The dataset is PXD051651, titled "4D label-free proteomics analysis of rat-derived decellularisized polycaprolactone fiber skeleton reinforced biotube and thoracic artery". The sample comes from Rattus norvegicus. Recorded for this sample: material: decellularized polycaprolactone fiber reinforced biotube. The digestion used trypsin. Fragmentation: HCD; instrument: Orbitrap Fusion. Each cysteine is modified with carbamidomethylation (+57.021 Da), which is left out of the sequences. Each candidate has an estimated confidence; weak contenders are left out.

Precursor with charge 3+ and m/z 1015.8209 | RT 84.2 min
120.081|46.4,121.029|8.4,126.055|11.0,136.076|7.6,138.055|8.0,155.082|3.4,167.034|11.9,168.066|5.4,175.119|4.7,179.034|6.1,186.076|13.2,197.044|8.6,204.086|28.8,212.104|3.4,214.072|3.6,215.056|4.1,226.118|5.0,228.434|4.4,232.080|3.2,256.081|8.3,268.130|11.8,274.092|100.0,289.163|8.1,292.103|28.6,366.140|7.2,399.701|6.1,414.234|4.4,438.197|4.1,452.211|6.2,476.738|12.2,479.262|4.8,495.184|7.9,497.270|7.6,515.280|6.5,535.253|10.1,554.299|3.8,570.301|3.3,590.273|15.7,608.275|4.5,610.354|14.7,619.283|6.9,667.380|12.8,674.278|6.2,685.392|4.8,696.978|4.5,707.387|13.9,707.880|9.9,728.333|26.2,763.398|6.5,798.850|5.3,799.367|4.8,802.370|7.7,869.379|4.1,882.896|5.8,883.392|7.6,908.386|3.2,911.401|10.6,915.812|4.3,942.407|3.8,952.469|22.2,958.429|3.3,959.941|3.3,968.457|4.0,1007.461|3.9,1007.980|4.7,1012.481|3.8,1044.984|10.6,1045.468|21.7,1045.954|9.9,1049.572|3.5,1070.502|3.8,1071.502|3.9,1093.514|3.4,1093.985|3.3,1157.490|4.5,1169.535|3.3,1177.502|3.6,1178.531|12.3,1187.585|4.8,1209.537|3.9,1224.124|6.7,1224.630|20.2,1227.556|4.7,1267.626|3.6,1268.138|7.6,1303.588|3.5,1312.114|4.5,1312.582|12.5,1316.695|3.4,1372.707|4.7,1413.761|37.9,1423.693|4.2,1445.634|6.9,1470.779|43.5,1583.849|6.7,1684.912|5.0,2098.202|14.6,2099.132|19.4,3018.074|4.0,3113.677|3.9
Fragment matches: no ion series assigned
First choice: unidentified